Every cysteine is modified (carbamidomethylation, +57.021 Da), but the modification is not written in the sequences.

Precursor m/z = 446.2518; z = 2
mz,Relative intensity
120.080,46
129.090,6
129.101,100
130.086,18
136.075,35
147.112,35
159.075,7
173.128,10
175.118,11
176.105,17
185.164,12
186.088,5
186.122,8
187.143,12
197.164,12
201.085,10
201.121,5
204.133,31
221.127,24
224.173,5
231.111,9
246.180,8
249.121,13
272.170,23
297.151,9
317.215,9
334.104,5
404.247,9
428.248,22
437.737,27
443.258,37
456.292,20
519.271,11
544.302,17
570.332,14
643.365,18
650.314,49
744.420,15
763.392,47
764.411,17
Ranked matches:
#1 KLMDSIGK	secure, 99%
Chemical formula: C38H70N10O12S
Matched intensity: 45%
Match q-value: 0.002
Measured neutral mass: 890.489 Da
Order taken from the database: none
Interpreted peaks: y1-H2O (129.101) | y1-NH3 (130.086) | y1 (147.112) | y2-H2O (186.122) | y2 (204.133) | b2-H2O (224.173) | y3 (317.215) | int MDS (334.104) | y4 (404.247) | p-NH3++ (437.737) | y5 (519.271) | y6 (650.314) | y7 (763.392)

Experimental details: The sample was digested using trypsin. Acquisition: HCD on Orbitrap Exploris 480.